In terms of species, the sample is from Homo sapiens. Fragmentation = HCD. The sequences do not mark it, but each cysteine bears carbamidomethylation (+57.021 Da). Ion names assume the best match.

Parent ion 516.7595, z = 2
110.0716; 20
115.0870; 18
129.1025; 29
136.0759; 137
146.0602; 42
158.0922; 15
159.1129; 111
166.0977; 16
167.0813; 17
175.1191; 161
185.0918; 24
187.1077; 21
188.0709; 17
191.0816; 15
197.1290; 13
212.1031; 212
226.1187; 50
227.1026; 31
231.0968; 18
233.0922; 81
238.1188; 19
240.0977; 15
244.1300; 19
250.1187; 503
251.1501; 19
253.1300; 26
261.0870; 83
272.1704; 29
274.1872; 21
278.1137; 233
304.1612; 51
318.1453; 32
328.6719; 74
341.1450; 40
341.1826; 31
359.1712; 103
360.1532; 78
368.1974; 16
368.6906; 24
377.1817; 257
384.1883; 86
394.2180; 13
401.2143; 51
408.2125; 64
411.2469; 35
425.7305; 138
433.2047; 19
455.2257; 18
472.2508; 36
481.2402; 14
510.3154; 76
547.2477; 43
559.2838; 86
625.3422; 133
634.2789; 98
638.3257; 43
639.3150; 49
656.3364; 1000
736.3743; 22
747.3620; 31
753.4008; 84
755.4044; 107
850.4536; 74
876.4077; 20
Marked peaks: 136.0759 Imm-Y; 158.0922 y1-17; 167.0813 internal PS-18; 175.1191 y1; 185.0918 internal PS; 197.1290 internal VP; 227.1026 internal PE; 250.1187 a2; 261.0870 b2-17; 278.1137 b2; 304.1612 y2; 328.6719 y6^2; 359.1712 b3-18; 360.1532 b3-17; 377.1817 b3; 384.1883 y3-17; 401.2143 y3; 455.2257 y4-17; 472.2508 y4; 559.2838 y5; 638.3257 y6-18; 639.3150 y6-17; 656.3364 y6; 755.4044 y7
Assignment: NYVPSAPER
Estimated confidence: 99%
Modified residues: none | Elemental formula: C45H69N13O15 | From protein: Platelet-derived growth factor receptor beta (PDGFRB, P09619) | Position in protein: 777-785 | Protein's organism: Homo sapiens | Neutral mass: 1031.504 Da